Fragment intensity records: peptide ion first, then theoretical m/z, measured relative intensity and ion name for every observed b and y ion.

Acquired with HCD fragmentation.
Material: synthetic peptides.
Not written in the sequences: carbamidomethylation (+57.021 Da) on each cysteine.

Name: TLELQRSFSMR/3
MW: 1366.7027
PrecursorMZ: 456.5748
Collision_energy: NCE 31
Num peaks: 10
175.1190 6 y1
215.1390 12 b2
392.2001 1 y6++
393.1915 3 y3
456.2294 5 y7++
512.7715 22 y8++
540.2599 2 y4
577.2928 100 y9++
627.2919 5 y5
633.8348 17 y10++

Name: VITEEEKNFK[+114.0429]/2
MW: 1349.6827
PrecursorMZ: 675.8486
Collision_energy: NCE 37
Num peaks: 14
213.1598 100 b2
261.1557 93 y1
314.2074 19 b3
390.2060 10 y5++
408.2242 82 y2
443.2500 5 b4
519.2485 9 y7++
522.2671 35 y3
650.3621 56 y4
779.4046 28 y5
908.4472 42 y6
943.4731 7 b8
1037.4899 21 y7
1138.5375 50 y8

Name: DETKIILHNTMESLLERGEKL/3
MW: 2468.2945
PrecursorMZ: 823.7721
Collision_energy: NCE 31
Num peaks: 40
132.1019 8 y1
245.0768 67 b2
260.1969 27 y2
346.1245 27 b3
446.2609 10 y4
474.2195 21 b4
475.7689 27 b8++
479.2900 4 y8++
522.8060 8 y9++
532.7904 54 b9++
583.3142 44 b10++
587.3035 60 b5
602.3621 21 y5
648.8345 15 b11++
700.3876 38 b6
703.3714 8 y12++
713.3558 40 b12++
731.4046 40 y6
756.8718 21 b13++
760.3929 38 y13++
813.4716 31 b7
828.9223 98 y14++
844.4887 58 y7
885.4644 69 y15++
934.4771 4 b16++
942.0064 100 y16++
950.5306 19 b8
957.5728 27 y8
998.5484 88 y17++
1012.5277 8 b17++
1044.6047 54 y9
1062.5959 25 y18++
1105.5597 21 b19++
1113.1198 21 y19++
1165.6212 4 b10
1169.6072 8 b20++
1173.6473 40 y10
1304.6879 17 y11
1405.7356 8 y12
1519.7784 6 y13

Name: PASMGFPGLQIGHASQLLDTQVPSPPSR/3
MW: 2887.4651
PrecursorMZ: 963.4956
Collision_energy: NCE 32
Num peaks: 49
169.0972 34 b2
175.1190 4 y1
256.1292 43 b3
320.6743 2 y6++
387.1697 5 b4
444.1911 8 b5
456.2565 25 y4
543.2885 7 y5
591.2595 16 b6
640.3413 100 y6
647.3240 3 b13++
682.8427 2 b14++
688.3123 1 b7
726.3586 2 b15++
739.4097 17 y7
745.3338 1 b8
790.3879 3 b16++
846.9299 3 b17++
858.4178 3 b9
866.9525 2 y16++
867.4683 11 y8
895.4632 2 y17++
903.4720 1 b18++
952.0052 2 y18++
960.9855 2 b19++
968.5160 31 y9
986.4764 2 b10
1016.0345 1 y19++
1072.5765 2 y20++
1083.5430 22 y10
1099.5604 2 b11
1101.0873 4 y21++
1149.6136 36 y22++
1156.5819 2 b12
1196.6270 20 y11
1223.1478 4 y23++
1251.6586 5 y24++
1293.6409 1 b13
1309.7111 11 y12
1317.1788 2 y25++
1360.6948 4 y26++
1396.2134 2 y27++
1437.7697 5 y13
1524.8016 16 y14
1579.7686 1 b16
1595.8387 12 y15
1732.8977 3 y16
1789.9192 8 y17
1903.0032 2 y18

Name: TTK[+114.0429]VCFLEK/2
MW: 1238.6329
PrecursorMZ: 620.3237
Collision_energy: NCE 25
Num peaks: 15
147.1128 14 y1
203.1026 17 b2
276.1554 10 y2
389.2395 12 y3
445.2405 26 b3
519.2761 100 y7++
536.3079 9 y4
544.3090 12 b4
569.7999 37 y8++
696.3385 46 y5
795.4069 70 y6
851.4080 6 b6
964.4921 6 b7
1037.5448 49 y7
1093.5347 14 b8

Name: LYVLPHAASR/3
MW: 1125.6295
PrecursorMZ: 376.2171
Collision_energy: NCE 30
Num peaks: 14
175.1190 9 y1
262.1510 2 y2
271.1457 64 y5++
277.1547 7 b2
319.6721 100 y6++
333.1881 9 y3
376.2141 13 y7++
404.2252 46 y4
425.7483 3 y8++
507.2800 1 y9++
541.2841 24 y5
638.3369 83 y6
751.4210 13 y7
850.4894 1 y8

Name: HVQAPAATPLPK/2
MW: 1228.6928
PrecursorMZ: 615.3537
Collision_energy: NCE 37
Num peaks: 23
147.1128 14 y1
237.1346 48 b2
244.1656 100 y2
302.6637 2 b6++
338.1823 2 b7++
357.2496 3 y3
365.1932 11 b3
388.7061 3 b8++
397.7422 2 y8++
436.2303 24 b4
437.2325 4 b9++
454.3024 28 y4
555.3501 5 y5
604.3202 9 b6
626.3872 2 y6
675.3573 10 b7
697.4243 1 y7
776.4050 12 b8
794.4771 16 y8
865.5142 7 y9
986.5418 5 b10
993.5728 7 y10
1092.6411 2 y11

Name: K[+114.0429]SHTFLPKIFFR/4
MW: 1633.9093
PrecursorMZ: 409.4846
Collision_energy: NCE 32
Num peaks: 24
175.1190 15 y1
234.1217 1 b3++
235.1315 1 y3++
291.6736 5 y4++
322.1874 20 y2
355.7210 5 y5++
404.2474 34 y6++
414.7218 1 b6++
435.9204 3 y10+++
460.7895 9 y7++
464.9311 4 y11+++
469.2558 100 y3
534.3237 3 y8++
568.2838 4 b4
582.3398 72 y4
584.8475 6 y9++
653.3770 5 y10++
696.8929 7 y11++
710.4348 22 y5
807.4875 50 y6
828.4363 2 b6
920.5717 5 y7
1067.6400 5 y8
1168.6877 6 y9

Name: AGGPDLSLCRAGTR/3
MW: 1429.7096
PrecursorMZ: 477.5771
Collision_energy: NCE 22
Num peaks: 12
129.0659 16 b2
186.0873 12 b3
360.6821 7 y6++
398.1670 5 b5
417.2242 16 y7++
460.7402 93 y8++
511.2511 7 b6
517.2822 42 y9++
574.7957 44 y10++
623.3221 63 y11++
651.8328 77 y12++
680.3435 100 y13++

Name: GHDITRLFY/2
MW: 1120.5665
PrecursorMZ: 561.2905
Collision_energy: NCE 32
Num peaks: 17
182.0812 5 y1
195.0876 65 b2
310.1146 22 b3
329.1496 4 y2
340.6774 9 b6++
397.2194 9 b7++
423.1987 3 b4
442.2336 2 y3
470.7536 8 b8++
532.7798 18 y8++
598.3348 4 y4
680.3475 4 b6
699.3824 21 y5
793.4315 4 b7
812.4665 33 y6
927.4935 100 y7
940.4999 3 b8